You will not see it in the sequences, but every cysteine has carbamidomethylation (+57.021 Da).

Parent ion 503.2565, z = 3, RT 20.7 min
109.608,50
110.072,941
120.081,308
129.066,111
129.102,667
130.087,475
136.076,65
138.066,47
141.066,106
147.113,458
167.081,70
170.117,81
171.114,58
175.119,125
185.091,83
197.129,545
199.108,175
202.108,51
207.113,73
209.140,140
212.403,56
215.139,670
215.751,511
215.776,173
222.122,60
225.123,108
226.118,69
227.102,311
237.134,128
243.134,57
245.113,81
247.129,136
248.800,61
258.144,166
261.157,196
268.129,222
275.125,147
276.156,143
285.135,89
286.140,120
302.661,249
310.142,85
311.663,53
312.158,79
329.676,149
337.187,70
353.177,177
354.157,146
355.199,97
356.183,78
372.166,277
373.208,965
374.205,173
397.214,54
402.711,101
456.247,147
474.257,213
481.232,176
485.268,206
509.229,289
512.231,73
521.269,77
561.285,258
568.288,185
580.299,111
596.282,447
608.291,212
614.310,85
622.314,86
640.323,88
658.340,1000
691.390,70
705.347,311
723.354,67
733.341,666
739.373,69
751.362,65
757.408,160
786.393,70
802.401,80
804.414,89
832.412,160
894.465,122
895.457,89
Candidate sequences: {"ELSFHHVPSTPEK": "very high, 99%"}
Elemental formula: C68H102N18O21; Theoretical neutral mass: 1506.7467 Da; Mass error: +0.6 ppm; Bonds covered: 9 of 12; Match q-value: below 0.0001; Taxon: Echinococcus multilocularis; Neutral mass: 1506.748 Da
Peak identities: imm(H) 110.07 | imm(F) 120.08 | y1-H2O 129.10 | y1-NH3 130.09 | y1 147.11 | int(PS-H2O) 167.08 | int(TP-CO) 171.11 | int(PS) 185.09 | int(VP) 197.13 | int(TP) 199.11 | int(HV-CO) 209.14 | a2 215.14 | b2-H2O 225.12 | int(PE) 227.10 | int(HV) 237.13 | b2 243.13 | int(HH-CO) 247.13 | y2-H2O 258.14 | int(PST-H2O) 268.13 | int(HH) 275.13 | y2 276.16 | int(FH) 285.14 | int(PST) 286.14 | b3-H2O 312.16 | y6++ 329.68 | int(SFH-H2O) 354.16 | y3-H2O 355.20 | y3-NH3 356.18 | int(SFH) 372.17 | y3 373.21 | y4-H2O 456.25 | y4 474.26 | int(SFHH) 509.23 | y5 561.29 | b10++ 568.29 | b5-H2O 596.28 | y6-H2O 640.32 | y6 658.34 | a6 723.35 | b6-H2O 733.34 | b6 751.36 | y7 757.41 | b7-H2O 832.41 | y8 894.47

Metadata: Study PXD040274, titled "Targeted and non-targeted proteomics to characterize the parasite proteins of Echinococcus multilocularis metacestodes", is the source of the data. Species of origin: Echinococcus multilocularis. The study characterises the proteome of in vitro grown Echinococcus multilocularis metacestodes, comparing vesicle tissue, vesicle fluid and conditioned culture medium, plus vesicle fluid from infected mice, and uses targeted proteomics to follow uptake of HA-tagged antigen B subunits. Experimental condition: material: metacestode vesicle tissue; method: nanoLC C18, Q Exactive, data-dependent label-free. Proteolytic enzyme: trypsin. Fragmentation: HCD.